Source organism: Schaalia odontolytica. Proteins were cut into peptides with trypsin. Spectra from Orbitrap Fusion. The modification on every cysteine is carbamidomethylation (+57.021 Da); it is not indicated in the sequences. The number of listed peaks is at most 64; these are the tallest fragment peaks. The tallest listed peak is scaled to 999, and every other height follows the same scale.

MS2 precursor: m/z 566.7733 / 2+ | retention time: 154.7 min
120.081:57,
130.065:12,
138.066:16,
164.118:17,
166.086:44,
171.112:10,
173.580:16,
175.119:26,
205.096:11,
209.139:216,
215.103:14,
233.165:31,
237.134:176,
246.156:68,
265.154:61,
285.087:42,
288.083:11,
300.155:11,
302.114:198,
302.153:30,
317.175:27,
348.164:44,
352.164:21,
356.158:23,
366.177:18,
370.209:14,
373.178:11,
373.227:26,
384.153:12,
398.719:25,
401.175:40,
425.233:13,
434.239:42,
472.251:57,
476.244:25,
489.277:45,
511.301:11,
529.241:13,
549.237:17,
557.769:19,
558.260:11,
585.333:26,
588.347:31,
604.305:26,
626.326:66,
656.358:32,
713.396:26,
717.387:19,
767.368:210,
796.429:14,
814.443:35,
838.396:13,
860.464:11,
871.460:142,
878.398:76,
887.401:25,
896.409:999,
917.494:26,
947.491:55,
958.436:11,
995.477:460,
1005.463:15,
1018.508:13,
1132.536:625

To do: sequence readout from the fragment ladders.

Taking the precursor at m/z 566.7733 with its charge of 2+, we get a neutral mass of 1131.532 Da.

From a start of water plus a proton (19.018), the y ions read from the C-terminal end:
y1 175.119: +156.101 = R
y2 246.156: +71.037 = A
y4 476.244: +230.088 = a gap that could be E + T
y5 604.305: +128.061 = Q
y6 767.368: +163.063 = Y
y7 896.409: +129.041 = E
y8 995.477: +99.068 = V
From the last y ion to the whole peptide (MH+): 137.06 = H

b series, reading in from the N-terminus, initial value a proton (1.007):
b2 237.134: +236.127 = a gap that could be H + V
b3 366.177: +129.043 = E
b4 529.241: +163.064 = Y

Reading, N- to C-terminus: HVEYQ[gap 230.088]AR (unresolved stretches are given as masses).

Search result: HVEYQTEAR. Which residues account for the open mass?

- TE: calculated 230.090, observed 230.088
The whole peptide comes to 1131.531 Da, against 1131.532 measured.

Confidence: 99%
Matched peaks:
  896.409 y7
  1132.536 precursor
  995.477 y8
  209.139 a2
  767.368 y6
  237.134 b2
  878.398 y7-H2O
  246.156 y2
  348.164 b3-H2O
  604.305 y5
  175.119 y1
  476.244 y4
  557.769 precursor-H2O++
  366.177 b3
  529.241 b4
  558.260 precursor-NH3++